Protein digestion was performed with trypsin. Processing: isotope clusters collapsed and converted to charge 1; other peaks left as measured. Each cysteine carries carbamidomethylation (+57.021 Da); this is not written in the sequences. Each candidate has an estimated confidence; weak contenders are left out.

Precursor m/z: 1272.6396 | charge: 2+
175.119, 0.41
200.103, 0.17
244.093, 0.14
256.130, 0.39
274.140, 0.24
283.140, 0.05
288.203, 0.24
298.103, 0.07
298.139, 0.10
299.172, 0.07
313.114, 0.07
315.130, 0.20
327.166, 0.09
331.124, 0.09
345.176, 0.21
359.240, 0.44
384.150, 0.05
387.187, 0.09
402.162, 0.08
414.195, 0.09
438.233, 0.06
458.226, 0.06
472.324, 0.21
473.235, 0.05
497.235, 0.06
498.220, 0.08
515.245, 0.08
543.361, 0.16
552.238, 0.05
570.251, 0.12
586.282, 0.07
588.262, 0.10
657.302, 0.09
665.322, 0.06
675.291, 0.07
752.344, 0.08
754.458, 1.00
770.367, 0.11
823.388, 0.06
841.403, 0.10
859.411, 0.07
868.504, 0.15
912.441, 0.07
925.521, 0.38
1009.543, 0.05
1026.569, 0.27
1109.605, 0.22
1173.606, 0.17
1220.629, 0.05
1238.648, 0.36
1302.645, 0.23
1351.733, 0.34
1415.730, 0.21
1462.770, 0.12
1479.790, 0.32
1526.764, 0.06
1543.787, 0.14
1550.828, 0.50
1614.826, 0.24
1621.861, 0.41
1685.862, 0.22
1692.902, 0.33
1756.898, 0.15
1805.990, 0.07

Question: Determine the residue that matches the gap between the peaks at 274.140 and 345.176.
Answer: The gap amounts to 71.036; the matching residue is alanine (A) at residue mass 71.037.

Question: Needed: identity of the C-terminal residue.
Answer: Arginine (R).

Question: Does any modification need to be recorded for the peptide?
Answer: Yes. The peptide carries the following: oxidation on M15.

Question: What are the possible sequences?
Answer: SSVAQDSLAAAQLEM[+15.9949]TGNPNALALR (secure, 99%)

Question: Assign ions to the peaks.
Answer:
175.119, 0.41 [y(1)]
200.103, 0.17 [internal AQ]
244.093, 0.14 [internal QD]
256.130, 0.39 [b(3)-H2O]
274.140, 0.24 [b(3)]
283.140, 0.05 [internal PNA]
288.203, 0.24 [y(2)]
298.103, 0.07 [unassigned]
298.139, 0.10 [unassigned]
299.172, 0.07 [internal VAQ]
313.114, 0.07 [internal QDS-H2O]
315.130, 0.20 [internal AQD]
327.166, 0.09 [b(4)-H2O]
331.124, 0.09 [internal QDS]
345.176, 0.21 [b(4)]
359.240, 0.44 [y(3)]
384.150, 0.05 [unassigned]
387.187, 0.09 [internal DSLA]
402.162, 0.08 [internal AQDS]
414.195, 0.09 [internal VAQD]
438.233, 0.06 [unassigned]
458.226, 0.06 [unassigned]
472.324, 0.21 [y(4)]
473.235, 0.05 [b(5)]
497.235, 0.06 [unassigned]
498.220, 0.08 [unassigned]
515.245, 0.08 [unassigned]
543.361, 0.16 [y(5)]
552.238, 0.05 [unassigned]
570.251, 0.12 [b(6)-H2O]
586.282, 0.07 [unassigned]
588.262, 0.10 [b(6)]
657.302, 0.09 [unassigned]
665.322, 0.06 [unassigned]
675.291, 0.07 [b(7)]
752.344, 0.08 [unassigned]
754.458, 1.00 [y(7)]
770.367, 0.11 [b(8)-H2O]
823.388, 0.06 [unassigned]
841.403, 0.10 [b(9)-H2O]
859.411, 0.07 [b(9)]
868.504, 0.15 [y(8)]
912.441, 0.07 [b(10)-H2O]
925.521, 0.38 [y(9)]
1009.543, 0.05 [y(10)-NH3]
1026.569, 0.27 [y(10)]
1109.605, 0.22 [y(11)-CH4SO]
1173.606, 0.17 [y(11)]
1220.629, 0.05 [unassigned]
1238.648, 0.36 [y(12)-CH4SO]
1302.645, 0.23 [y(12)]
1351.733, 0.34 [y(13)-CH4SO]
1415.730, 0.21 [y(13)]
1462.770, 0.12 [unassigned]
1479.790, 0.32 [y(14)-CH4SO]
1526.764, 0.06 [y(14)-NH3]
1543.787, 0.14 [y(14)]
1550.828, 0.50 [y(15)-CH4SO]
1614.826, 0.24 [y(15)]
1621.861, 0.41 [y(16)-CH4SO]
1685.862, 0.22 [y(16)]
1692.902, 0.33 [y(17)-CH4SO]
1756.898, 0.15 [y(17)]
1805.990, 0.07 [y(18)-CH4SO]

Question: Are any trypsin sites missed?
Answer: Missed sites: 0.

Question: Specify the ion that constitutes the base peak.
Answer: The peak at m/z 754.458 is y(7): the last 7 residues (PNALALR), charge 1+.